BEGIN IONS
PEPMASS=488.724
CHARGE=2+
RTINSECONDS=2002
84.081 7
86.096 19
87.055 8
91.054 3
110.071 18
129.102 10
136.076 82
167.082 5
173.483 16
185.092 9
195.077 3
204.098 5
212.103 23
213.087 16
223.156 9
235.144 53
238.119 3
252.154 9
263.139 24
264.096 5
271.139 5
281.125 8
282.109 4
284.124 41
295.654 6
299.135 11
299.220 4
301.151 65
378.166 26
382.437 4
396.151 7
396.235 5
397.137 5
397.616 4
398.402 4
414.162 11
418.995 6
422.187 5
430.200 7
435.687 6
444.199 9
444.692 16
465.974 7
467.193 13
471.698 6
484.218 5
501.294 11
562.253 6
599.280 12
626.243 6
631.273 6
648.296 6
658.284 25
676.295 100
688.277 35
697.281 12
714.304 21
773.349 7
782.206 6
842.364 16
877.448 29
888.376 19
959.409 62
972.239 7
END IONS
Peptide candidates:
#1 YVDPSNPNA 0.99
Monoisotopic mass: 975.4298 Da | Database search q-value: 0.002 | Source protein: Histone-lysine N-methyltransferase SETD2 (SETD2, Q9BYW2) | Protein positions: 2176-2184
What each peak is:
87.055: imm. N
136.076: imm. Y
167.082: internal PS-H2O
185.092: internal PS
204.098: y2+
212.103: internal NP
213.087: internal DP
235.144: a2+
263.139: b2+
281.125: internal PSN-H2O
284.124: y3-NH3+
299.135: internal PSN
301.151: y3+
378.166: b3+
414.162: internal DPSN
484.218: y5-H2O+
562.253: b5+
599.280: y6+
648.296: a6+
658.284: b6-H2O+
676.295: b6+
697.281: y7-NH3+
714.304: y7+
773.349: b7+

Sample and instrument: Sample from Homo sapiens. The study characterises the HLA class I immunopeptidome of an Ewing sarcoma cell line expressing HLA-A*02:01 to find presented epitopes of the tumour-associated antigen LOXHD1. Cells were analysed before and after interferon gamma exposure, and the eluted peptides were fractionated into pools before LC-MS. Sample conditions: run type: fraction series; strain: SK-N-MC expressing HLA-A*02:01; material: cells; health: Ewing sarcoma; treatment: untreated; extract: HLA class I peptides (bb7.2 immunoprecipitation); fraction: 8. Digestion enzyme: none used. Acquisition was done on Orbitrap Fusion.